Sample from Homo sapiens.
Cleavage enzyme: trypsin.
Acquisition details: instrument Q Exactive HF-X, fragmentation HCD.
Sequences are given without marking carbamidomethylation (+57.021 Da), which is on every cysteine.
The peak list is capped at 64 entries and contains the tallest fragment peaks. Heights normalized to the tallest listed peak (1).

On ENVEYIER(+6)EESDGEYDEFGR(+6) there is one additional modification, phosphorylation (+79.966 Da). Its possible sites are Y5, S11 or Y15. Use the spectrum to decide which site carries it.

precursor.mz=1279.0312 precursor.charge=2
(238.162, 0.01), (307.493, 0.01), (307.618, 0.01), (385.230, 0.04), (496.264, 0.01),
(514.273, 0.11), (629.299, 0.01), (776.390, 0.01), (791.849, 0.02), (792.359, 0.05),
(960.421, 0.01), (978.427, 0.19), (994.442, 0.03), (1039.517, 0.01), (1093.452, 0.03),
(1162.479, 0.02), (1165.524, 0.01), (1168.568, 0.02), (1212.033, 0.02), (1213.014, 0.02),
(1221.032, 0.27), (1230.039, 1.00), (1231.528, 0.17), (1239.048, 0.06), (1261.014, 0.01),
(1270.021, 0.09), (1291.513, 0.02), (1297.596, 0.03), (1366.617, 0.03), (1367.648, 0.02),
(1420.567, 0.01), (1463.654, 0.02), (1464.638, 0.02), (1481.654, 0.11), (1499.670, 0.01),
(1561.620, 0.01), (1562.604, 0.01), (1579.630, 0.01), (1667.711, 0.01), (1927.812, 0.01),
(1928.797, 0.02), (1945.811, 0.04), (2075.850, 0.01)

It is on S11, making the peptide ENVEYIER(+6)EES(ph)DGEYDEFGR(+6). There is a fit between y6 at 792.359, y8 at 978.427 and y9 at 1093.452 and S11, and none between y6 at 792.359, y8 at 978.427 and y9 at 1093.452 and Y15. Checked against b8 at 1039.517, b9 at 1168.568 and b10 at 1297.596: S11 fits, no fit for Y5.

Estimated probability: 0.99
Ion assignments: 1230.039 is p-H3PO4++ | 978.427 is y8 | 514.273 is y4 | 1481.654 is b12-H3PO4 | 1270.021 is p-H2O++ | 792.359 is y6 | 385.230 is y3 | 1945.811 is b16-H3PO4 | 1093.452 is y9 | 1366.617 is b11-H3PO4 | 994.442 is y16-H3PO4++ | 1297.596 is b10 | 791.849 is y13-H3PO4++ | 1162.479 is y10-H3PO4 | 1291.513 is y11-H3PO4 | 1168.568 is b9 | 629.299 is y5 | 1165.524 is y19-H3PO4++ | 1667.711 is b14-H3PO4 | 1561.620 is b12-H2O | 1420.567 is y12-H3PO4 | 1579.630 is b12 | 960.421 is y8-H2O | 496.264 is y4-H2O | 1039.517 is b8 | 238.162 is y2 | 1562.604 is b12-NH3